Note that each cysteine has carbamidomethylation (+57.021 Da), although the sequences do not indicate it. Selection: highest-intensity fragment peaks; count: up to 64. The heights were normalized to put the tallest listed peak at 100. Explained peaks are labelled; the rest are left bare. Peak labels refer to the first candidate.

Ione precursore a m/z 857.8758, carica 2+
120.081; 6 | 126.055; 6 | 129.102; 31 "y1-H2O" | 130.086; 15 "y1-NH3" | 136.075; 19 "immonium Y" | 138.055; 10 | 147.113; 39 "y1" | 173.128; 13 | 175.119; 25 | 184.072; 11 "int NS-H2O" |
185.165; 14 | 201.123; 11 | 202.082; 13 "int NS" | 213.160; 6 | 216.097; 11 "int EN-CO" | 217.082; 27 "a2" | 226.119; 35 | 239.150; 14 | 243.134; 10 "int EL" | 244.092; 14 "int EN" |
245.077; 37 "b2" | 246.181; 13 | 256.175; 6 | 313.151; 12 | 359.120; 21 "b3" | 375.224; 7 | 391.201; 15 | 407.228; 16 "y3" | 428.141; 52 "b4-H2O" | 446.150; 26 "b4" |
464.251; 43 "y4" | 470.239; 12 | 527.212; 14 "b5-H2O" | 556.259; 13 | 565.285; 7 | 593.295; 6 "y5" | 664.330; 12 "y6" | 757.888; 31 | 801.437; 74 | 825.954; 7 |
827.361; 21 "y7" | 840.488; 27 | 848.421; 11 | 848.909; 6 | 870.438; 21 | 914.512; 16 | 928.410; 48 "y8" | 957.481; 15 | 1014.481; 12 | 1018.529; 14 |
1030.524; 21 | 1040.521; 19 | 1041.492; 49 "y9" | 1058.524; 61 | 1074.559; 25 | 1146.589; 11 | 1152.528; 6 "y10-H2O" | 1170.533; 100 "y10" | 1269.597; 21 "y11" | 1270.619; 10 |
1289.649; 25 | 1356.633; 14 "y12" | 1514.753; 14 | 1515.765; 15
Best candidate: DENSVELTM(diox)AEGPYK (0.90)
Mass error: -1.9 ppm | Explained intensity: 51% | Cleavages seen: 12 of 14 | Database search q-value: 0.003 | Source protein: Neutral alpha-glucosidase AB (GANAB, Q14697) | Residues: 134-148

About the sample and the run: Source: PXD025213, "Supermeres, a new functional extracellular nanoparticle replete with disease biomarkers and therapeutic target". Source organism: Homo sapiens. Cleaved with trypsin. Note that the data were acquired on Q Exactive Plus with HCD fragmentation.